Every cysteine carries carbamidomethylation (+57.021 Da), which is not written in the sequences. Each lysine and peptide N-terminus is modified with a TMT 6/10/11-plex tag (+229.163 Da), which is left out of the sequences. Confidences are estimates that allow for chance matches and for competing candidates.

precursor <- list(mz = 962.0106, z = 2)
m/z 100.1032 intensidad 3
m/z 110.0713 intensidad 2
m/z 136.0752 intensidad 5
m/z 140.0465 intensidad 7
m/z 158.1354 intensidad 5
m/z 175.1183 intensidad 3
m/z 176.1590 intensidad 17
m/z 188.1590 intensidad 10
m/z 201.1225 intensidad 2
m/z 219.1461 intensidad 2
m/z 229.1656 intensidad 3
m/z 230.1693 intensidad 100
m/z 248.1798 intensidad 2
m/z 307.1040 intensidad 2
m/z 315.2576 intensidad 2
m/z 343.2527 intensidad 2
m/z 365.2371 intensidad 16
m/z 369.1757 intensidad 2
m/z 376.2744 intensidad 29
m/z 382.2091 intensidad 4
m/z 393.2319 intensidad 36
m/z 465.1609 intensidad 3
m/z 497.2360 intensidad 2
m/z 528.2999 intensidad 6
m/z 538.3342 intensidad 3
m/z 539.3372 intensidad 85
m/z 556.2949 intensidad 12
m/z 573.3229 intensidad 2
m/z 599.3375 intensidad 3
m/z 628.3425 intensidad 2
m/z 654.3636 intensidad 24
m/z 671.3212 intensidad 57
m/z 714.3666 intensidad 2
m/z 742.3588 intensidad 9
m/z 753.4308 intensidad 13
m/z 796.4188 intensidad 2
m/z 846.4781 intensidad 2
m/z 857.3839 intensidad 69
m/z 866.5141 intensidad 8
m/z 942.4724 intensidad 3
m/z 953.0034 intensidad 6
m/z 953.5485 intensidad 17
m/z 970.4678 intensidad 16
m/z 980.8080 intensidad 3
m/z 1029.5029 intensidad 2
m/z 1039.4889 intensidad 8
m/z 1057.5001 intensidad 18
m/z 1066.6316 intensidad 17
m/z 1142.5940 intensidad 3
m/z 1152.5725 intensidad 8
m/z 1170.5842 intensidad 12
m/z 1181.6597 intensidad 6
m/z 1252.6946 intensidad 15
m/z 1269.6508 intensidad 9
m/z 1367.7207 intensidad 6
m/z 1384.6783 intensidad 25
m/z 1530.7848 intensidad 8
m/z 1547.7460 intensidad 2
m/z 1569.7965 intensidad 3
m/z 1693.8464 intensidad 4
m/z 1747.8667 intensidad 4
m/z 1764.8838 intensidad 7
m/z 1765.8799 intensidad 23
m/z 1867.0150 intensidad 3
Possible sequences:
#1 YYDADISLVDYK (confidence 99%)
Elemental formula: C84[13C]8H137N15[15N]2O27; Calculated monoisotopic mass: 1922.0079 Da; Error: -0.6 ppm; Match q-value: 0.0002; Protein: Serpin domain-containing protein (NEMVEDRAFT_v1g122048, A7SKW7); Location: 104-115; Protein's organism: Nematostella vectensis; Precursor neutral mass: 1922.007 Da
Peak labels:
whole tag 230.1693
y2 539.3372
b5 857.3839
b3 671.3212
b1 393.2319
y1 376.2744
b10 1384.6783
y3 654.3636
b7 1057.5001
y6 953.5485
y7 1066.6316
b6 970.4678
a1 365.2371
y9 1252.6946
y4 753.4308
b2 556.2949
b8 1170.5842
b4 742.3588
b9 1269.6508
y5 866.5141
b7-H2O 1039.4889
y11 1530.7848
b8-H2O 1152.5725
a2 528.2999
precursor-H2O²⁺ 953.0034
y8 1181.6597
y10 1367.7207
imm(Y) 136.0752
a6 942.4724
int YDAD 465.1609
a8 1142.5940
int IS 201.1225
a4 714.3666
b11 1547.7460
a7 1029.5029

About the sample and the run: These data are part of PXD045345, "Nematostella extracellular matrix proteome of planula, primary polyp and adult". The sample material stems from Nematostella vectensis. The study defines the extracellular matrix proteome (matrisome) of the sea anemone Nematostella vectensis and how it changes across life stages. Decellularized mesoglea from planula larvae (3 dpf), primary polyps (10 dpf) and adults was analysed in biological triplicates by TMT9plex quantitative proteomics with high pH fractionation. Experimental condition: material: decellularized mesoglea (extracellular matrix). The peptides come from proteins digested with trypsin. The peptides were measured on Q Exactive.